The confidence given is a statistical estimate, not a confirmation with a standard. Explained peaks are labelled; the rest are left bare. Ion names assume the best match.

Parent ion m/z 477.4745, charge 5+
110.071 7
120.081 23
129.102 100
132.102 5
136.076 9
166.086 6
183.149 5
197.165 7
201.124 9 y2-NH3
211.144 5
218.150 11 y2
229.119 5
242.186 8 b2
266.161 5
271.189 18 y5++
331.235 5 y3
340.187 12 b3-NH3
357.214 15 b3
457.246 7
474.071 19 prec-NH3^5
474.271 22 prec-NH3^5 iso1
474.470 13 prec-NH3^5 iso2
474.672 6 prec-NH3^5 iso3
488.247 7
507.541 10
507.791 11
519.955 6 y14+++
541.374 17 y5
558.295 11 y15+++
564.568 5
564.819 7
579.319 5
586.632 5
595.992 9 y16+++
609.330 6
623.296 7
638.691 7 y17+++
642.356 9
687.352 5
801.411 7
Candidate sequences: {"KLDIKLDSEDKDKEGKPLLKA": 0.90}
Mods: none
Elemental formula: C105H183N27O35
Calculated monoisotopic mass: 2382.3370 Da
Precursor error: -0.4 ppm
Explained intensity: 42%
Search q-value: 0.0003
Organism: Homo sapiens
Neutral mass: 2382.336 Da

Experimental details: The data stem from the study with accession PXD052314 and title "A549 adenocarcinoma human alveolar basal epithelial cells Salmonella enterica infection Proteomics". Species in the dataset: Escherichia coli and Homo sapiens. Conditions of this sample: strain: A549; material: cells. Measurement was carried out with no protease digestion. Data were collected with HCD fragmentation on Orbitrap Exploris 480.